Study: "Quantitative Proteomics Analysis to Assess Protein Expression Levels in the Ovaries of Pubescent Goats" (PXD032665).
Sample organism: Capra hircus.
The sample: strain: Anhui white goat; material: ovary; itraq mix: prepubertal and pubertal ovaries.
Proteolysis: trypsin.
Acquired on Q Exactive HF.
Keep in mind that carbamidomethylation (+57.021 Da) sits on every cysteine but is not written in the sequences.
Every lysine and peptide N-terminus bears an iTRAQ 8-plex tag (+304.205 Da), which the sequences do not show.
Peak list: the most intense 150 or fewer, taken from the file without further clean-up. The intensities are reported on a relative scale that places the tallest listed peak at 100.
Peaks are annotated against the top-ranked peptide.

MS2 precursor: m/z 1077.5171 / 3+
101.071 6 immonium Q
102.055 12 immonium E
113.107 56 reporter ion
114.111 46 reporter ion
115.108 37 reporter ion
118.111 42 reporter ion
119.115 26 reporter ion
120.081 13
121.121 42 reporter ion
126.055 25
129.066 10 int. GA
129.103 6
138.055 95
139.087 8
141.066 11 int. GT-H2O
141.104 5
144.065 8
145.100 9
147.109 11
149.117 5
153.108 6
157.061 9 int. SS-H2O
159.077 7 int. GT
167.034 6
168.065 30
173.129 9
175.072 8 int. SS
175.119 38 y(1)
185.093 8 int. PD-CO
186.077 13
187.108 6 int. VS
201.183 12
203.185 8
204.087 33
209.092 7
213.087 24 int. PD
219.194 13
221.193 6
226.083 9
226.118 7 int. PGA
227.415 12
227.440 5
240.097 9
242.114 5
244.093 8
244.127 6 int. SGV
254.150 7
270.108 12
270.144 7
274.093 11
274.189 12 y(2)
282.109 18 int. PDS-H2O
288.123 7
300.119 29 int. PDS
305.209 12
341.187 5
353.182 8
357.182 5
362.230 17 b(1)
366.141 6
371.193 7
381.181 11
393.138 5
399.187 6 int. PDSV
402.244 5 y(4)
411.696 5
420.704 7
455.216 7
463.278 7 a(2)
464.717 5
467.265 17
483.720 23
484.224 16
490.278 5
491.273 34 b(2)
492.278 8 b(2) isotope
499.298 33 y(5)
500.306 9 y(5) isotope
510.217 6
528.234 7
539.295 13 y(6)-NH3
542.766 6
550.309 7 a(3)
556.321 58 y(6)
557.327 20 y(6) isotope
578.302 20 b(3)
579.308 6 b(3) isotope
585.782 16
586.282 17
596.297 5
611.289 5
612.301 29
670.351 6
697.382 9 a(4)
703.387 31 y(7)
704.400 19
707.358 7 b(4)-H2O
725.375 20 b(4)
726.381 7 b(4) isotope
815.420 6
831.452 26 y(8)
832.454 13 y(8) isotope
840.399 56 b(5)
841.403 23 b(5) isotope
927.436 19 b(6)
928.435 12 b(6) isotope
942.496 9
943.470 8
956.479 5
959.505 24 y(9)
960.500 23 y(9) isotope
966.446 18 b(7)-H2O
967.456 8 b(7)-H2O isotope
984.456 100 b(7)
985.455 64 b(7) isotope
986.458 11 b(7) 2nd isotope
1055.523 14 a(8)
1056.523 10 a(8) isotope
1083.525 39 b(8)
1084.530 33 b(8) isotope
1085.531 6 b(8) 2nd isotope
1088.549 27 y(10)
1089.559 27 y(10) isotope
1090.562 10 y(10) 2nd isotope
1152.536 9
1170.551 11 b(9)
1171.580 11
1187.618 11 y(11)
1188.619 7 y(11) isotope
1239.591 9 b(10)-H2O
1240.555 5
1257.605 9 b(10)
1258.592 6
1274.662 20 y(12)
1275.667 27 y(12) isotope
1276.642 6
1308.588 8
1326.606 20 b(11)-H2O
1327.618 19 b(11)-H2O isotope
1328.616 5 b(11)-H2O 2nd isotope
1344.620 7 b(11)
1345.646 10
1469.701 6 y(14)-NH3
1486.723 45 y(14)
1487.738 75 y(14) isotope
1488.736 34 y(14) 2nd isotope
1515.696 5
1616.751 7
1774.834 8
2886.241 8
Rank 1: GESFDSGVSSSIGTEPDSVEQQFGPGAVR
ID confidence: 99%
Other contenders: n/a
Modifications: only the fixed ones
Chemical formula: C130[13C]7H212N37[15N]O52
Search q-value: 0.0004
Measured neutral mass: 3229.529 Da